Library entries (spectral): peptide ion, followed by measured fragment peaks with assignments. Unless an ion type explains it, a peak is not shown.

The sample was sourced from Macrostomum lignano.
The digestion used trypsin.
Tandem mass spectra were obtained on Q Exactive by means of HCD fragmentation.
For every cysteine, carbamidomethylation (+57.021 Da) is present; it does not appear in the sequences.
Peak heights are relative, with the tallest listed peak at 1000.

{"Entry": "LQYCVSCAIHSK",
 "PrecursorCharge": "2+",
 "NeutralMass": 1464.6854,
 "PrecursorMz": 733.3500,
 "peaks": [[101.072, 135, "immonium Q"], [110.072, 316, "immonium H"], [129.103, 471, "y1-H2O"], [133.043, 125, "immonium C(cam)"], [136.076, 326, "immonium Y"], [147.113, 129, "y1"], [214.155, 56, "a2"], [216.134, 48, "y2-H2O"], [225.098, 142, "int HS"], [225.124, 240, "b2-NH3"], [232.111, 62, "int CV-CO"], [234.145, 189, "y2"], [242.150, 1000, "b2"], [260.106, 52, "int CV"], [324.101, 189, "int YC"], [353.192, 119, "y3-H2O"], [371.204, 553, "y3"], [405.213, 77, "b3"], [452.161, 46, "int QYC"], [484.288, 132, "y4"], [555.323, 99, "y5"], [667.802, 55, "y11-H2O 2+"], [668.291, 58, "y11-NH3 2+"], [715.354, 113, "y6"], [802.388, 399, "y7"], [901.458, 265, "y8"], [1061.489, 183, "y9"], [1206.540, 60, "y10-H2O"], [1224.547, 334, "y10"]]}
Estimated probability: 0.99

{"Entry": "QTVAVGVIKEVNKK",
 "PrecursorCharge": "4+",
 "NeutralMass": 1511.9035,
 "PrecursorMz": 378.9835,
 "peaks": [[101.072, 154, "a1"], [129.102, 1000, "y1-H2O"], [130.086, 113, "y1-NH3"], [143.118, 235, "int VA-CO"], [147.113, 161, "y1"], [157.097, 95, "int VG"], [171.113, 101, "int VA"], [173.129, 98, "int TV-CO"], [183.113, 32, "int TV-H2O"], [201.124, 53, "int TV"], [212.103, 131, "b2-H2O"], [213.087, 36, "b2-NH3"], [228.134, 41, "int AVG"], [230.114, 75, "b2"], [242.186, 74, "int IK"], [243.145, 60, "int NK"], [256.165, 32, "int VGV"], [270.181, 31, "int VAV"], [275.208, 58, "y2"], [311.171, 166, "b3-H2O"], [312.155, 95, "b3-NH3"], [329.182, 65, "b3"], [364.718, 48, "y6-NH3 2+"], [373.232, 115, "y6 2+"], [382.208, 339, "b4-H2O"], [383.192, 47, "b4-NH3"], [389.251, 76, "y3"], [400.219, 125, "b4"], [429.774, 163, "y7 2+"], [479.308, 36, "y8 2+"], [488.319, 73, "y4"], [507.819, 298, "y9 2+"], [538.299, 38, "b6-H2O"], [557.354, 50, "y10 2+"], [592.872, 33, "y11 2+"], [593.374, 34, "y11 2+ isotope"], [599.351, 92, "y5-H2O"], [617.362, 208, "y5"], [745.457, 169, "y6"], [858.541, 78, "y7"]]}
Estimated probability: 0.99

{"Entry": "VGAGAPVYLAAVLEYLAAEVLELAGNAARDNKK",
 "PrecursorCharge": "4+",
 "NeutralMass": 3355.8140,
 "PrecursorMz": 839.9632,
 "peaks": [[102.056, 119, "immonium E"], [129.103, 588, "a2"], [136.076, 1000, "immonium Y"], [147.113, 115, "y1"], [157.134, 137, "int LA-CO"], [169.133, 85, "int PV-CO"], [185.128, 261, "int LA"], [185.165, 99, "int VL-CO"], [197.128, 176, "int PV"], [201.087, 106, "int AE"], [213.159, 199, "int VL"], [215.139, 214, "int LE-CO"], [226.118, 104, "int GAP"], [228.134, 111, "b3"], [243.134, 243, "int LE"], [257.124, 194, "int NAA"], [272.124, 97, "int AAE"], [284.196, 251, "int AVL"], [342.203, 102, "int VLE"], [360.192, 112, "int PVY"], [552.312, 96, "b7"], [615.347, 109, "int PVYLAA"], [715.377, 157, "b8"], [749.920, 127, "y14 2+"], [814.445, 95, "y15 2+"], [828.457, 160, "b9"], [849.956, 208, "y16 2+"], [876.968, 85, "y17-NH3 2+"], [885.477, 230, "y17 2+"], [885.982, 378, "y17 2+ isotope"], [899.495, 84, "b10"], [942.016, 188, "y18 2+"], [970.531, 192, "b11"], [973.513, 167, "y9"], [1023.541, 172, "y19 2+"], [1044.547, 120, "y10"], [1069.596, 140, "b12"], [1079.558, 96, "y20-NH3 2+"], [1088.070, 149, "y20 2+"], [1144.607, 141, "y21 2+"], [1399.759, 90, "y13"]]}
Estimated probability: 0.99

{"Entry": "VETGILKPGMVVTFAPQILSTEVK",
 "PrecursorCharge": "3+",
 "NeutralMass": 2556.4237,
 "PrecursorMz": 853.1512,
 "peaks": [[101.072, 120, "immonium Q"], [102.055, 85, "immonium E"], [120.081, 743, "immonium F"], [129.102, 688, "y1-H2O"], [130.087, 89, "y1-NH3"], [147.113, 173, "y1"], [155.082, 72, "int PG"], [198.124, 67, "int PQ-CO"], [201.124, 575, "a2"], [221.129, 172, "int TF-CO"], [226.119, 540, "int PQ"], [229.118, 603, "b2"], [242.186, 137, "int LK"], [246.181, 170, "y2"], [249.124, 187, "int TF"], [272.160, 196, "int TGI"], [286.123, 113, "int PGM"], [330.166, 93, "b3"], [339.203, 361, "int PQI"], [369.176, 62, "b4-H2O"], [385.191, 197, "int PGMV"], [385.245, 75, "int TGIL"], [387.187, 96, "b4"], [401.203, 71, "int ETGI"], [452.287, 156, "int PQIL"], [472.278, 108, "a5"], [476.272, 108, "y4"], [484.259, 148, "int PGMVV"], [500.272, 191, "b5"], [507.796, 382, "y9 2+"], [563.304, 274, "y5"], [613.357, 176, "b6"], [654.376, 66, "b13-H2O 2+"], [676.389, 282, "y6"], [789.473, 241, "y7"], [917.533, 86, "y8"], [1014.584, 1000, "y9"], [1026.569, 96, "b10"], [1085.622, 215, "y10"], [1125.635, 144, "b11"], [1232.691, 114, "y11"], [1307.742, 64, "b13-H2O"], [1333.739, 125, "y12"]]}
Estimated probability: 0.99